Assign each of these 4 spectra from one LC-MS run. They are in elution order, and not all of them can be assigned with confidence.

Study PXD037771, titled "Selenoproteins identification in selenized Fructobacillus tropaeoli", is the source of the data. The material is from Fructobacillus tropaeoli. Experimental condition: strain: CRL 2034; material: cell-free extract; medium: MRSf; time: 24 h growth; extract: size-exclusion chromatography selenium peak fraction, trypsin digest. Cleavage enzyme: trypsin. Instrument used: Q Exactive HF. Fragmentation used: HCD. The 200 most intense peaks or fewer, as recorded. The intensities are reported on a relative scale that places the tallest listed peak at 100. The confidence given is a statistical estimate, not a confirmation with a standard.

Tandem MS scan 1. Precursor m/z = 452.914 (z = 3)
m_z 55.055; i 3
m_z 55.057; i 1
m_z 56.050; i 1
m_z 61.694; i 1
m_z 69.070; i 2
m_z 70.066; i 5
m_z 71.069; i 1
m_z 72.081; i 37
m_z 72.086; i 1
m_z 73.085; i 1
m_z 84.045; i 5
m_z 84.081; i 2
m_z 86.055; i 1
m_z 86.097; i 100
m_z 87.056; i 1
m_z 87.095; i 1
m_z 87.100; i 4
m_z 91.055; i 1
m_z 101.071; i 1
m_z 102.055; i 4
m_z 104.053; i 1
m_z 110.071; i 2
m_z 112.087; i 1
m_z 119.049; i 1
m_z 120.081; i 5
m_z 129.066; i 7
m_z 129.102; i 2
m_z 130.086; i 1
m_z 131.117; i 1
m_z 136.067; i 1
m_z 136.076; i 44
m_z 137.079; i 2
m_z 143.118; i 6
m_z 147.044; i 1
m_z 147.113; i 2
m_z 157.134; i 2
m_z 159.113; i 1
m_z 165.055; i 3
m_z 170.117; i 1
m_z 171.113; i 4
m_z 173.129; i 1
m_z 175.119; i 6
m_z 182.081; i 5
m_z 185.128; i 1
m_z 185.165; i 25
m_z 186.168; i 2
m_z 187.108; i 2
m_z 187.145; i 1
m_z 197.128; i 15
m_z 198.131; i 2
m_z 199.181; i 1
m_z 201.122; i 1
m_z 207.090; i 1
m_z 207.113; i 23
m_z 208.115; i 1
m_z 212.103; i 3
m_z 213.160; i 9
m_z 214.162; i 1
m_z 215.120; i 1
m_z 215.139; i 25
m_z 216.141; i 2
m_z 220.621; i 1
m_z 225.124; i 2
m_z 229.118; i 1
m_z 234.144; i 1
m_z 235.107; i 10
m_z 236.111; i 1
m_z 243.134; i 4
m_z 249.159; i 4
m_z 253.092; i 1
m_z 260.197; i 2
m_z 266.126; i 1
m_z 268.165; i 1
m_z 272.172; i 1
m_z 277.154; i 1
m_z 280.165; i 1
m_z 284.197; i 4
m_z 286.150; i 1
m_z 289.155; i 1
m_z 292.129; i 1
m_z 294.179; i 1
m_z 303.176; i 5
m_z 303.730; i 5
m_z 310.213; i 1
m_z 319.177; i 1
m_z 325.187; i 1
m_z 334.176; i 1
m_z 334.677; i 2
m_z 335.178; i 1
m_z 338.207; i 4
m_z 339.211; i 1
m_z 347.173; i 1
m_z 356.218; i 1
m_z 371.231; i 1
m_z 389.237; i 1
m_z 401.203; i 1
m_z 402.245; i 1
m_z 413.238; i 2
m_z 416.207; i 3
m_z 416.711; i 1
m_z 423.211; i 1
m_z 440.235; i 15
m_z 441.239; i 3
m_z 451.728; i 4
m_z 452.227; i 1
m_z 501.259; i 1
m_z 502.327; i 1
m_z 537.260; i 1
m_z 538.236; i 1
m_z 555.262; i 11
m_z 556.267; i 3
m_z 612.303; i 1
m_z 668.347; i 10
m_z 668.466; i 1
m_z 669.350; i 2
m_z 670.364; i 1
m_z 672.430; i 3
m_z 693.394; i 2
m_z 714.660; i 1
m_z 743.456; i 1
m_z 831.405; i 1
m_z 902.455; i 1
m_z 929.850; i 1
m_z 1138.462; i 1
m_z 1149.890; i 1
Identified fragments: none
Possible sequences: none found

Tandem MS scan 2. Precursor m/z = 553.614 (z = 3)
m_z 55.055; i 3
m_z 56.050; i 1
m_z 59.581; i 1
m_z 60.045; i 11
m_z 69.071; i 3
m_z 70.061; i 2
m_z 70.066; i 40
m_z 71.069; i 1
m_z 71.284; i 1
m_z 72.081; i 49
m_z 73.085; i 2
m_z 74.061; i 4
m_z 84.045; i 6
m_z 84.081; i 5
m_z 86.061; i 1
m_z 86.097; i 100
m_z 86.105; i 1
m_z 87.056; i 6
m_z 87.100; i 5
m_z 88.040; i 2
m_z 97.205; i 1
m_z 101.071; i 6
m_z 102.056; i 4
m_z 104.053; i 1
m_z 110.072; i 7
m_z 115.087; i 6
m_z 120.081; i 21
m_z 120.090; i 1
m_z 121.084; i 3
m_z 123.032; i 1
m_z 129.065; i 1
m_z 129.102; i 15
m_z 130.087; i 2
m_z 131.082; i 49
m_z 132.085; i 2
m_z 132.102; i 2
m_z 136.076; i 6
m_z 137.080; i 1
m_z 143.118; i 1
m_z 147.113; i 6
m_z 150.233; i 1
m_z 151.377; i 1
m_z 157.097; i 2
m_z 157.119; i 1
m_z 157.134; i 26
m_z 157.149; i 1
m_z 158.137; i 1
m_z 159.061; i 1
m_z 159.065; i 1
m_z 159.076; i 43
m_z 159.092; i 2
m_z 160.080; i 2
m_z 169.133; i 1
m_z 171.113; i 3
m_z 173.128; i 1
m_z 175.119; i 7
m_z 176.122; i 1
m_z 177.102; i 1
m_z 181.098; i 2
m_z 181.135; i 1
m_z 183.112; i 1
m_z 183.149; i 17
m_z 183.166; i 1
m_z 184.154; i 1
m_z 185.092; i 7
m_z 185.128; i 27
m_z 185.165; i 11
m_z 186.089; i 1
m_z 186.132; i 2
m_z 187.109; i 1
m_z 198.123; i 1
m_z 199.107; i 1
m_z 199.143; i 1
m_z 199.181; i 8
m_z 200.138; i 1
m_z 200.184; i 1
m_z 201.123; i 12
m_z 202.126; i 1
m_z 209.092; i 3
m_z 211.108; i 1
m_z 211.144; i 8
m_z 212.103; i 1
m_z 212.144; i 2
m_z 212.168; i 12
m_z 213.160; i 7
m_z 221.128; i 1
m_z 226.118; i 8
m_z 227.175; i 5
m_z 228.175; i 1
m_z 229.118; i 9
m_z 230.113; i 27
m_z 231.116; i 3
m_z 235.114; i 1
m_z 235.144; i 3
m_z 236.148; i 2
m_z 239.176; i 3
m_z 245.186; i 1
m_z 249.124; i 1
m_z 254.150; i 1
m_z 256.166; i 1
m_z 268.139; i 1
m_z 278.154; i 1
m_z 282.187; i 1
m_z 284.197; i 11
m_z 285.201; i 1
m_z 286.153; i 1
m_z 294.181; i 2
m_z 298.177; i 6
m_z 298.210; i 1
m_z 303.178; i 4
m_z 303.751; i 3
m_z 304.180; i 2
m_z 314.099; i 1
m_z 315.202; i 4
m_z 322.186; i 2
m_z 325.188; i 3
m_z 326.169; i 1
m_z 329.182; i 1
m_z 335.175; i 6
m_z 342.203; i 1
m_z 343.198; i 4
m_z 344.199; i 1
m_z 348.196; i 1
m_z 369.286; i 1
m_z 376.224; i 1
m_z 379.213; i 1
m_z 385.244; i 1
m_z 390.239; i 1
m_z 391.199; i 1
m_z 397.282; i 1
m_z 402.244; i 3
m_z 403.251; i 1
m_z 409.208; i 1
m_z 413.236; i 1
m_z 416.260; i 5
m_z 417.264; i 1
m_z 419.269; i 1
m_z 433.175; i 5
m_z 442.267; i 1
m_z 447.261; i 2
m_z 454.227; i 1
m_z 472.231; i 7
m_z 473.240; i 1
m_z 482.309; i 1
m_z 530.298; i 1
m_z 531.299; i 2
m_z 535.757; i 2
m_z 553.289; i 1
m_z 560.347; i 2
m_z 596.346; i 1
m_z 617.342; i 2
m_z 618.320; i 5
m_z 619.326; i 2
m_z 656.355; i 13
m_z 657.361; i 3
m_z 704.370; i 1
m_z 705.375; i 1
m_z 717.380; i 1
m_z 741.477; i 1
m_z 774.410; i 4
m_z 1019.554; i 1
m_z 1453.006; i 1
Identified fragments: none
Possible sequences: unknown
A peptide near this m/z would explain some peaks: IAVLYPQVGVSDIQR (3+, m/z 553.32): 175.119 (y_1); 185.128 (b_2); 284.197 (b_3); 303.178 (y_2); 397.282 (b_4); 416.260 (y_3); 560.347 (b_5); 618.320 (y_5); 774.410 (y_7)

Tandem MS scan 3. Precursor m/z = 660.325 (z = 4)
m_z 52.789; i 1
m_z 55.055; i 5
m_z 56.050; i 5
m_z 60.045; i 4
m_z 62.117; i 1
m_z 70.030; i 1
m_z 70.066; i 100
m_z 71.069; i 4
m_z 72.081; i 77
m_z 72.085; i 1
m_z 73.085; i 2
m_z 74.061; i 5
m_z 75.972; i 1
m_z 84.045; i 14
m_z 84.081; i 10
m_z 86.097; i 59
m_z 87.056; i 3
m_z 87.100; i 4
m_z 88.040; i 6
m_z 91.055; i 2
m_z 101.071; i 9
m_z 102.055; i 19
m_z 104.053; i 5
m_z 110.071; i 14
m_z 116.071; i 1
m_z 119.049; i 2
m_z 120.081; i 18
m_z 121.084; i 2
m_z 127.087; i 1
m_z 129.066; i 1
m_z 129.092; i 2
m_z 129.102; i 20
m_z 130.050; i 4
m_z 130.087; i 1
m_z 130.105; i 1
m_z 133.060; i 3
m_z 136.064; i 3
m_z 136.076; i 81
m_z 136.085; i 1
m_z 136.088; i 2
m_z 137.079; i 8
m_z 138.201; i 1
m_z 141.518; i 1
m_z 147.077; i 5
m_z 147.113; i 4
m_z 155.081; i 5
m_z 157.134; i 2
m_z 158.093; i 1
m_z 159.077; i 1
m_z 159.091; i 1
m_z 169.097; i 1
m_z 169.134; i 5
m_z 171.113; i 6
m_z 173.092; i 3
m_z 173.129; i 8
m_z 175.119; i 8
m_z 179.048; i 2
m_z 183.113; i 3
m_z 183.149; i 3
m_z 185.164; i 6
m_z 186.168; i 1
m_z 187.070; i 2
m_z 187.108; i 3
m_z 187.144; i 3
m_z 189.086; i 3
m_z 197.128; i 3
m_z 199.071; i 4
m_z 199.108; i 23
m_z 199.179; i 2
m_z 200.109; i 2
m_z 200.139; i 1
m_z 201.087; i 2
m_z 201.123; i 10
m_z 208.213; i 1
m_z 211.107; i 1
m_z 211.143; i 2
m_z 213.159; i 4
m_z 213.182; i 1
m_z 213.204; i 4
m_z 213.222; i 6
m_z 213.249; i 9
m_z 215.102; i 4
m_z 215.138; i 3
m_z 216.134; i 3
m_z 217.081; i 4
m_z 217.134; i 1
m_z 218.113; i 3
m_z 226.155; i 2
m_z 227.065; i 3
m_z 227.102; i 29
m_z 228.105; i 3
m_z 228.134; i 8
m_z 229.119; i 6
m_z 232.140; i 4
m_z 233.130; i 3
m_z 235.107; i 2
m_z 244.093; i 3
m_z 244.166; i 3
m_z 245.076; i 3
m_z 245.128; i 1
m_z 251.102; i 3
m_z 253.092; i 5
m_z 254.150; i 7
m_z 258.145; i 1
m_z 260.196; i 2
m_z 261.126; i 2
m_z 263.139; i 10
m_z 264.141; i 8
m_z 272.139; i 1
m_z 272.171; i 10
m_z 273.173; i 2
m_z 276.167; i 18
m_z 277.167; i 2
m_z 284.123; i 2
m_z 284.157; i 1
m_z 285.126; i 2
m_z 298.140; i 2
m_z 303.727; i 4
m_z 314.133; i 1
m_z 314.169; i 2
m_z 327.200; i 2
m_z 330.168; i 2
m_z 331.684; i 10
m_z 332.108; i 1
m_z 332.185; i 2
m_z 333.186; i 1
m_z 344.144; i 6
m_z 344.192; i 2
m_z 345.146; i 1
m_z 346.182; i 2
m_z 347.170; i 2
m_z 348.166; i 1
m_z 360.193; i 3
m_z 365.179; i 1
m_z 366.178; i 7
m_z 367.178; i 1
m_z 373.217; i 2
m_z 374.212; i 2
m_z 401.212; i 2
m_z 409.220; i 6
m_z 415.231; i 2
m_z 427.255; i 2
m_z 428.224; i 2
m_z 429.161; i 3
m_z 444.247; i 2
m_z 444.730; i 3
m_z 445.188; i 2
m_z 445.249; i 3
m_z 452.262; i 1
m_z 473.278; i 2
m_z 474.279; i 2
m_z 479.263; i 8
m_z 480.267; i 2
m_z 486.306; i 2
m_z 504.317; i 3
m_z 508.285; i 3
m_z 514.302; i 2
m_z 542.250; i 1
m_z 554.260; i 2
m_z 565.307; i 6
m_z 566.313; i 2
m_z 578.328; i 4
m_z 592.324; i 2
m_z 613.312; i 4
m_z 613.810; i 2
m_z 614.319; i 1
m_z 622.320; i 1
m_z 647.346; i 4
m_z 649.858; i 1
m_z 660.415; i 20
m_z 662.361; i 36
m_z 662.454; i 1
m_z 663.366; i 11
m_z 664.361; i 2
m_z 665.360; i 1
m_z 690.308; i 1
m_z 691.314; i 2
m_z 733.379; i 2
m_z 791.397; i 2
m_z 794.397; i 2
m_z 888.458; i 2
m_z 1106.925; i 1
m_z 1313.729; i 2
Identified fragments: none
Possible sequences: unknown

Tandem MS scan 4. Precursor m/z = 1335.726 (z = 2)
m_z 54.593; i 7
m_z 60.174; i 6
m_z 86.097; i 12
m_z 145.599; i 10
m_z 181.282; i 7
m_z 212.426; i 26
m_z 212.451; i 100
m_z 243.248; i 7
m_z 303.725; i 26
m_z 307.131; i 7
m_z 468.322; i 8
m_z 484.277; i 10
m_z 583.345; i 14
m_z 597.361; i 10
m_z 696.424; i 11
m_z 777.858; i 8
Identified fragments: 86.097 (imm(L/I)); 583.345 (b_6); 696.424 (b_7)
Possible sequences:
  ILVEAGLLPYLPGETGLMTEADVLR | 0.55